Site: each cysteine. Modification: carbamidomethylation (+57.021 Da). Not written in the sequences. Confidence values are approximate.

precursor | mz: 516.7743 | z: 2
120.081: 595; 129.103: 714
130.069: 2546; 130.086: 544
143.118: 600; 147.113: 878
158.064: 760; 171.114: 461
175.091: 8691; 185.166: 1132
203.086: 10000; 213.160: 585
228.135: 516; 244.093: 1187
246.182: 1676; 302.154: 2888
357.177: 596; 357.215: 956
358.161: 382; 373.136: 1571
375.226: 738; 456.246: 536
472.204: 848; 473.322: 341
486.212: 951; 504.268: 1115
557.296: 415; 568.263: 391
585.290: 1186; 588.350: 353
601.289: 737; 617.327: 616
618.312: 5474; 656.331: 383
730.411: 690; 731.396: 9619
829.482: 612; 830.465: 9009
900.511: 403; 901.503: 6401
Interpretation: MAVLNEQ[+0.9840]VK
Certainty: 99%
Calculated monoisotopic mass: 1031.5321 Da
Error: +1.9 ppm
Taxon: Homo sapiens
Neutral mass: 1031.534 Da
Order not fixed by the main ion series: none
Identified fragments: [(129.103, "y1-H2O"), (130.086, "y1-NH3"), (143.118, "AV-CO internal"), (147.113, "y1"), (171.114, "AV internal"), (175.091, "a2"), (185.166, "VL-CO internal"), (203.086, "b2"), (213.160, "VL internal"), (228.135, "LN internal"), (244.093, "NE internal"), (246.182, "y2"), (302.154, "b3"), (357.177, "LNE internal"), (357.215, "y3-H2O"), (358.161, "EQ[+0.9840]V internal"), (373.136, "NEQ[+0.9840] internal"), (375.226, "y3"), (456.246, "VLNE internal"), (472.204, "NEQ[+0.9840]V internal"), (504.268, "y4"), (601.289, "y5-NH3"), (618.312, "y5"), (731.396, "y6"), (830.465, "y7"), (901.503, "y8")]

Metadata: Species: Homo sapiens. Proteolysis: trypsin. Dissociation method: HCD.